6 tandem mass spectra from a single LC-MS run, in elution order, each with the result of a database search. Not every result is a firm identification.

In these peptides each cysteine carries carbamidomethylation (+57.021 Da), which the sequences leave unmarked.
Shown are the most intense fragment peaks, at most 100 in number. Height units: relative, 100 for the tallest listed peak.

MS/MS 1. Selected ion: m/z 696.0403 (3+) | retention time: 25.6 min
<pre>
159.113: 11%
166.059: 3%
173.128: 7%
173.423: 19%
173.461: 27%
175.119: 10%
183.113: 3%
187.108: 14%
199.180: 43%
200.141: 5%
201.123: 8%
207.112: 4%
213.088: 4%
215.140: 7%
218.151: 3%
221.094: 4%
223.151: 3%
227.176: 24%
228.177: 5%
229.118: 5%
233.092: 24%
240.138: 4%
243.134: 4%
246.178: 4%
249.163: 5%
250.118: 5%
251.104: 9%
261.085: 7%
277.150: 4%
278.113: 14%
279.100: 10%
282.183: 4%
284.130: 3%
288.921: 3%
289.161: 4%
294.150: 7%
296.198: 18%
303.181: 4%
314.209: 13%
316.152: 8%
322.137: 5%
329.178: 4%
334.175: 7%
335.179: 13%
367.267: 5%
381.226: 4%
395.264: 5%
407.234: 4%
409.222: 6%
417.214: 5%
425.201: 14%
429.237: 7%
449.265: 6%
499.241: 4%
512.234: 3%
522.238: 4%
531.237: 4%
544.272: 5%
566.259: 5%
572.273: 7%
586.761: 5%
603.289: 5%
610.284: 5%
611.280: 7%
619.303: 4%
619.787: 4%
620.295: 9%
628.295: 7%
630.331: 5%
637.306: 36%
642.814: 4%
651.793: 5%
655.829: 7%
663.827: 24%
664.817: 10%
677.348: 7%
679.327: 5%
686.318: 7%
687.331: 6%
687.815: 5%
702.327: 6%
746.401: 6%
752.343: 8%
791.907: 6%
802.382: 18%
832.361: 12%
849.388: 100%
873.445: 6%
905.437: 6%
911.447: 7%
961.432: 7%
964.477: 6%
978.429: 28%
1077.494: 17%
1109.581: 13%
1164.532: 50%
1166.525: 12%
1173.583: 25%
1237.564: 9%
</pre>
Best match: NNPKIKLLSVEPDANYNR isolated at M+1, about even, 55%; N(deam)NPKIKLLSVEPDANYNR, less likely, 25%; NN(deam)PKIKLLSVEPDANYNR, less likely, 15%
A deamidated peptide is hard to tell from a heavier isotope of the unmodified one.
From protein: glutamate formimidoyltransferase (ftcD, D5RBK0); Position in protein: 29-46
Explained peaks for the first candidate:
175.119,y1
289.161,y2
566.259,y4
637.306,y5
752.343,y6
849.388,y7
425.201,y7^2
978.429,y8
1077.494,y9
1164.532,y10
832.361,y7-17
687.331,y12-17^2
296.198,int. LLS-18
314.209,int. LLS
316.152,int. SVE
429.237,int. LSVE

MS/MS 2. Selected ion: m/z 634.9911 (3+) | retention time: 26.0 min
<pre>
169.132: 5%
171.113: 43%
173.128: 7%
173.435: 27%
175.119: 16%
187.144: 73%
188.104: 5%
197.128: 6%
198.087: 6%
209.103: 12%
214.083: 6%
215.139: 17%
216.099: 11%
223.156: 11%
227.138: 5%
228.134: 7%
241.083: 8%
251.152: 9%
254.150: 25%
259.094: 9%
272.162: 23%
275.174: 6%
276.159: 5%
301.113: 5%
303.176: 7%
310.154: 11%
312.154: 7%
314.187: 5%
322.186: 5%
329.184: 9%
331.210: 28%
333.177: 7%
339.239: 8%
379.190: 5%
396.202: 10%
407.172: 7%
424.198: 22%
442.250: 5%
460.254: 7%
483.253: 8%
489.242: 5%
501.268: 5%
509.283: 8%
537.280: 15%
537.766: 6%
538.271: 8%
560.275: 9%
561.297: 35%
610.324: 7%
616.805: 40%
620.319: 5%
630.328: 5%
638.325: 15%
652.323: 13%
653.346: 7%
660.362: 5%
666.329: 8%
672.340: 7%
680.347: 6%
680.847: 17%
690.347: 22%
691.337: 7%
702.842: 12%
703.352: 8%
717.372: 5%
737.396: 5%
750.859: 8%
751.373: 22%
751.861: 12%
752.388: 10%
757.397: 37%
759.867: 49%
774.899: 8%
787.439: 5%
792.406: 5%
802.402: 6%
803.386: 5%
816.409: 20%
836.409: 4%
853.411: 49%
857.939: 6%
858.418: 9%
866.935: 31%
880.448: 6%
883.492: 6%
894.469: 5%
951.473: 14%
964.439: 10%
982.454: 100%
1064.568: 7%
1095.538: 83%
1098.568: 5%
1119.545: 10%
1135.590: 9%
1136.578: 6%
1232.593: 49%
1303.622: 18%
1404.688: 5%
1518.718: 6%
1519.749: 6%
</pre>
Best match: GITINTAHIEYETEK(fo)R, highly likely, 90%
Mass error: +1.7 ppm; Bonds covered: 14 of 15; From protein: Elongation factor Tu (tuf, Q8R603); Position in protein: 60-75
Explained peaks:
175.119,y1
331.210,y2
460.254,y3
561.297,y4
690.347,y5
853.411,y6
982.454,y7
1095.538,y8
1232.593,y9
616.805,y9^2
1303.622,y10
652.323,y10^2
1404.688,y11
702.842,y11^2
1518.718,y12
759.867,y12^2
816.409,y13^2
866.935,y14^2
171.113,b2
272.162,b3
314.187,y2-17
442.250,y3-18
672.340,y5-18
964.439,y7-18
750.859,y12-18^2
857.939,y14-18^2
858.418,y14-17^2
254.150,b3-18
396.202,b8-17^2
187.144,int. IT-28
188.104,int. NT-28
197.128,int. IT-18
198.087,int. NT-18
209.103,int. AH
215.139,int. IT
216.099,int. NT
223.156,int. HI-28
228.134,int. IN
251.152,int. HI
310.154,int. TAH
329.184,int. TIN
424.198,int. NTAH

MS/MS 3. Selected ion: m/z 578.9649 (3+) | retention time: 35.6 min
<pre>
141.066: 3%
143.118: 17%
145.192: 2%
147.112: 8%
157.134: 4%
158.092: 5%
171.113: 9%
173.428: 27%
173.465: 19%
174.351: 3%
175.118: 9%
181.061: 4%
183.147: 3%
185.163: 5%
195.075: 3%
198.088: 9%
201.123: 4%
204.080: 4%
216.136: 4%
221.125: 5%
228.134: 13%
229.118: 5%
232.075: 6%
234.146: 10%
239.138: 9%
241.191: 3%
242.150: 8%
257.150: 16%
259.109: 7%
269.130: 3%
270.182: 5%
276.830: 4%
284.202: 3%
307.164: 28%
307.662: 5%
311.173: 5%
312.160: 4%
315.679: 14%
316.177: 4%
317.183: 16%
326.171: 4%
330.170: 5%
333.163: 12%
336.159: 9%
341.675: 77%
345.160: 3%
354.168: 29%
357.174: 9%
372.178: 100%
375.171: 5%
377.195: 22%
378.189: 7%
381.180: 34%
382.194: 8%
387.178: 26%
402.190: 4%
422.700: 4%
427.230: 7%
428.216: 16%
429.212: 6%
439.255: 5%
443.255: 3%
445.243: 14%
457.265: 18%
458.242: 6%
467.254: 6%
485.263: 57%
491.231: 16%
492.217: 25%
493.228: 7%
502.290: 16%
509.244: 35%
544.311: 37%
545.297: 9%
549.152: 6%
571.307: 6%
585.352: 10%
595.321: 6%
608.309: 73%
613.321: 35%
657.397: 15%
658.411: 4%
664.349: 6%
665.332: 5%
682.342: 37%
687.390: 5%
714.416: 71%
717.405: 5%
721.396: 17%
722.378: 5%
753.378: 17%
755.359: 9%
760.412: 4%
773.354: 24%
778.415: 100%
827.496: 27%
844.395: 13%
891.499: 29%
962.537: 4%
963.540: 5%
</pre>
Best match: (ac)-ITDLQCALGIVQM(ox)SK, highly likely, 90%
Mass error: +2.1 ppm; Bonds covered: 13 of 14; From protein: UDP-4-keto-6-deoxy-N-acetylglucosamine 4-aminotransferase (pseC, D5RFF7); Position in protein: 240-254
Explained peaks:
147.112,y1
234.146,y2
381.180,y3
509.244,y4
608.309,y5
721.396,y6
778.415,y7
891.499,y8
962.537,y9
257.150,b2
372.178,b3
485.263,b4
613.321,b5
773.354,b6
844.395,b7
216.136,y2-18
317.183,y3-64
445.243,y4-64
491.231,y4-18
492.217,y4-17
544.311,y5-64
657.397,y6-64
714.416,y7-64
760.412,y7-18
827.496,y8-64
239.138,b2-18
354.168,b3-18
467.254,b4-18
457.265,a4
143.118,int. LG-28
171.113,int. LG
201.123,int. DL-28
204.080,int. CA-28
228.134,int. VQ
229.118,int. DL
232.075,int. CA
242.150,int. LQ
270.182,int. GIV
345.160,int. CAL
375.171,int. VQM(ox)
963.540,y9 iso1

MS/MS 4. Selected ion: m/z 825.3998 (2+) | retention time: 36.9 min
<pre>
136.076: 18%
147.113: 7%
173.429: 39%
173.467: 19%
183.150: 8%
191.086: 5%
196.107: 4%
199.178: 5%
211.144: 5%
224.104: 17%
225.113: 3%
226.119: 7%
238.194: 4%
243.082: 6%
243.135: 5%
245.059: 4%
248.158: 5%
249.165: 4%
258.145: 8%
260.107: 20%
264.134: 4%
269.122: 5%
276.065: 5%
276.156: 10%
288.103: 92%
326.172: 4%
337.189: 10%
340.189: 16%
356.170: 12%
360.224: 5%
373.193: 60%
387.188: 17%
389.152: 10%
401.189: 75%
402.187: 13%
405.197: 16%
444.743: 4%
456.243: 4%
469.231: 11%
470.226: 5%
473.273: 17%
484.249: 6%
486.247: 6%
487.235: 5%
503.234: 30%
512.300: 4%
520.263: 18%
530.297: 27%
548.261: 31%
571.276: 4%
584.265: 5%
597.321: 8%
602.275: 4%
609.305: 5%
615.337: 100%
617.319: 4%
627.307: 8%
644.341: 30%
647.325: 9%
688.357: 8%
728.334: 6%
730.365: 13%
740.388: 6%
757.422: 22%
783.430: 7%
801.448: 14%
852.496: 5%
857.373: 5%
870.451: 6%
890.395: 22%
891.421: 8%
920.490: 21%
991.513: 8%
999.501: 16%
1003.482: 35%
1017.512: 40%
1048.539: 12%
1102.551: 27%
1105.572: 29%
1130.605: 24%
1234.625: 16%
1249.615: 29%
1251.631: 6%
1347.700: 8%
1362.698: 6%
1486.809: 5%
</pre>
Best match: (ac)-MNLFVLCDPIEEK, highly likely, 90%
Mass error: +0.6 ppm; Bonds covered: 10 of 12; From protein: Oxidoreductase, NAD-binding domain protein (wlbA, D5RFG6); Position in protein: 27-39
Explained peaks:
147.113,y1
276.156,y2
405.197,y3
615.337,y5
730.365,y6
890.395,y7
1003.482,y8
1102.551,y9
1249.615,y10
1362.698,y11
288.103,b2
401.189,b3
548.261,b4
647.325,b5
258.145,y2-18
387.188,y3-18
597.321,y5-18
260.107,a2
373.193,a3
520.263,a4
183.150,int. PI-28
211.144,int. PI
243.135,int. IE
276.065,int. CD
326.172,int. DPI
340.189,int. PIE
389.152,int. LCD
469.231,int. PIEE

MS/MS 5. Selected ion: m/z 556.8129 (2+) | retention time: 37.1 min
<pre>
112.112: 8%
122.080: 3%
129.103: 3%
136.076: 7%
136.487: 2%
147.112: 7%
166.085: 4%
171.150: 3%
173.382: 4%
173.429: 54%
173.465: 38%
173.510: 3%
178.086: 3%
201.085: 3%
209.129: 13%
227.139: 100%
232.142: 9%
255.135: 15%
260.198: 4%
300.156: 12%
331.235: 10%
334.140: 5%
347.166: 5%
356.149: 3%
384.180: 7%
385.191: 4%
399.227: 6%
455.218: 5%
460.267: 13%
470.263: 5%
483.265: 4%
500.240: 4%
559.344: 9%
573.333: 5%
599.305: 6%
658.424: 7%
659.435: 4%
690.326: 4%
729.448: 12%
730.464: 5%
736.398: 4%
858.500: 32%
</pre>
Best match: (+26)-DIEAVVEALK, highly likely, 85%; anything else, less likely, 15%
Mass error: -1.1 ppm; Bonds covered: 7 of 9; From protein: UDP-4-keto-6-deoxy-N-acetylglucosamine 4-aminotransferase (pseC, D5RFF7); Position in protein: 15-24
Explained peaks:
147.112,y1
260.198,y2
331.235,y3
559.344,y5
658.424,y6
729.448,y7
858.500,y8
255.135,b2
384.180,b3
455.218,b4
129.103,y1-18
227.139,a2
300.156,int. EAV
399.227,int. EAVV

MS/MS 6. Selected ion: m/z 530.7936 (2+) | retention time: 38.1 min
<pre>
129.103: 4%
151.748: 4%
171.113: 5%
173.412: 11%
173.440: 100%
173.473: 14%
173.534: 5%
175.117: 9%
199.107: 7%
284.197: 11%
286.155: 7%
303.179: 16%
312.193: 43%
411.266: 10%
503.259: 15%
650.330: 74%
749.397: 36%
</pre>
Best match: (fo)-GILVFAEQR, highly likely, 90%
Mass error: +1.3 ppm; Bonds covered: 6 of 8; From protein: Electron transfer flavoprotein FAD-binding domain protein (etfA, D5RDU7); Position in protein: 8-16
Explained peaks:
175.117,y1
303.179,y2
503.259,y4
650.330,y5
749.397,y6
199.107,b2
312.193,b3
411.266,b4
286.155,y2-17
171.113,a2
284.197,a3

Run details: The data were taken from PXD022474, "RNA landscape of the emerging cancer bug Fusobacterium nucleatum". Material from Fusobacterium nucleatum subsp. nucleatum ATCC 23726 was analysed. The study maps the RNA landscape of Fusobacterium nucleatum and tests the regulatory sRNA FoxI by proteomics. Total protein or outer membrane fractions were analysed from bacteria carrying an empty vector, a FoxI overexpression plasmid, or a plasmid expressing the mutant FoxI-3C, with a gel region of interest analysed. Proteins alkylated, acetone precipitated and trypsin digested; peptides desalted and analysed by nano LC-MS/MS on an Orbitrap Fusion with PicoView ion source. Sample details: strain: ATCC 23726. Digestion: trypsin. For these measurements the instrument was Orbitrap Fusion and fragmentation was done by HCD.